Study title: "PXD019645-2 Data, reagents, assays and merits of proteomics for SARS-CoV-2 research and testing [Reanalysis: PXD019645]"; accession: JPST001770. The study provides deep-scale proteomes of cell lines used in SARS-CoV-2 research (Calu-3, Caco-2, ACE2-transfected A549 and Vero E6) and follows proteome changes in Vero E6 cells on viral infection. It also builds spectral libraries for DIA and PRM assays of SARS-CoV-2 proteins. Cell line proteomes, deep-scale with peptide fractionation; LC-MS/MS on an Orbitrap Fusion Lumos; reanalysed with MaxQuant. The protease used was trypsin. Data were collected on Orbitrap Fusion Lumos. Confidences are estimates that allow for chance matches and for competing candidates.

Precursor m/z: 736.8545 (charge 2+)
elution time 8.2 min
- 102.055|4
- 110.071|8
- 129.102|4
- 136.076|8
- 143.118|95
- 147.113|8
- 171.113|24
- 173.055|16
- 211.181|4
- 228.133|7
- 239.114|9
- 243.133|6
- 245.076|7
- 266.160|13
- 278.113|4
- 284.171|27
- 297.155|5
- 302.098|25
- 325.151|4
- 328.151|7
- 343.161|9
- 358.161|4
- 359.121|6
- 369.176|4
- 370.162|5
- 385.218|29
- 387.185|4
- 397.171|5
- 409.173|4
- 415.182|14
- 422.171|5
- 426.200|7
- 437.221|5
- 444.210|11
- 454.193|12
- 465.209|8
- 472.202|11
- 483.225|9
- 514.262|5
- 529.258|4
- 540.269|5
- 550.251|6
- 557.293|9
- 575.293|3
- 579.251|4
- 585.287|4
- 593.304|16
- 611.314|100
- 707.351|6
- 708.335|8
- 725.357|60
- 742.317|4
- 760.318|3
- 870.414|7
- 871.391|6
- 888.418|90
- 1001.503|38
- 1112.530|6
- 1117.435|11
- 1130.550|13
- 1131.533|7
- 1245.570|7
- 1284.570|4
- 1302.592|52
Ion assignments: 102.055 (imm E) | 110.071 (imm H) | 129.102 (y1-H2O) | 136.076 (imm Y) | 143.118 (a2) | 147.113 (y1) | 171.113 (b2) | 173.055 (GD internal) | 228.133 (b3) | 239.114 (TH internal) | 243.133 (EL internal) | 245.076 (DE internal) | 266.160 (y2-H2O) | 278.113 (YN internal) | 284.171 (y2) | 302.098 (GDE internal) | 325.151 (b4-H2O) | 328.151 (PET internal) | 343.161 (b4) | 358.161 (DEL internal) | 385.218 (y3) | 415.182 (IGDE internal) | 444.210 (a5) | 454.193 (b5-H2O) | 465.209 (PETH internal) | 472.202 (b5) | 514.262 (y4) | 557.293 (a6) | 585.287 (b6) | 593.304 (y5-H2O) | 611.314 (y5) | 707.351 (y6-H2O) | 708.335 (y12++) | 725.357 (y6) | 870.414 (y7-H2O) | 871.391 (y7-NH3) | 888.418 (y7) | 1001.503 (y8) | 1112.530 (y9-H2O) | 1130.550 (y9) | 1245.570 (y10) | 1284.570 (y11-H2O) | 1302.592 (y11)
Best hit: GIGDELYNPETHK (confident)
PTMs: none
Formula: C64H97N17O23
Calculated monoisotopic mass: 1471.6943 Da
Mass error: +0.1 ppm
Bond coverage: 12 of 12
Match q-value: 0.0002
Stretches of unproven order: none